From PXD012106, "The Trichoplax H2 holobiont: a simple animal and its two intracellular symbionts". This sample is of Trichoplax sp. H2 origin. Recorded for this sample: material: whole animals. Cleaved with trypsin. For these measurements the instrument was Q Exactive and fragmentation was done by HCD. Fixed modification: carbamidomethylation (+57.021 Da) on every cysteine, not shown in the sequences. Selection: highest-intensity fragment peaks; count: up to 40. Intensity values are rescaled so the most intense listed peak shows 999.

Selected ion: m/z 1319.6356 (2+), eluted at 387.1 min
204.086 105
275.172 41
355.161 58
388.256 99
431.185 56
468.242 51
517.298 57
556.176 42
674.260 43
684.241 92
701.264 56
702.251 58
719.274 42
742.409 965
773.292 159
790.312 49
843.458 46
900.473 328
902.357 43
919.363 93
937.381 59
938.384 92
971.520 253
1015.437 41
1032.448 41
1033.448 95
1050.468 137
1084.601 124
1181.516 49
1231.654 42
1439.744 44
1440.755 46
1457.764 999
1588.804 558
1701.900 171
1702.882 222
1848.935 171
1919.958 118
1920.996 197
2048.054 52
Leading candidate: AGSTNCGAAFIMPEFLAGTPQELQK
Confidence: 0.99
Modified residues: only the fixed ones
Calculated monoisotopic mass: 2637.2567 Da
Error: -0.0 ppm
Explained intensity: 85%
Cleavages seen: 16 of 24
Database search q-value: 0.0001
Order taken from the database: A1-N5, G7-A8, P13-E14, P20-Q21, Q24-K25
Fragment annotation: y2 (275.172), internal PQE (355.161), y3 (388.256), b5 (431.185), internal PQEL (468.242), y4 (517.298), b8-18 (701.264), b8-17 (702.251), b8 (719.274), y6 (742.409), b9-17 (773.292), b9 (790.312), y7 (843.458), y8 (900.473), b10-18 (919.363), b10 (937.381), y9 (971.520), b11-18 (1032.448), b11-17 (1033.448), b11 (1050.468), y10 (1084.601), b12 (1181.516), y11 (1231.654), y13-18 (1439.744), y13-17 (1440.755), y13 (1457.764), y14 (1588.804), y15 (1701.900), y16 (1848.935), y17 (1919.958), y19 (2048.054)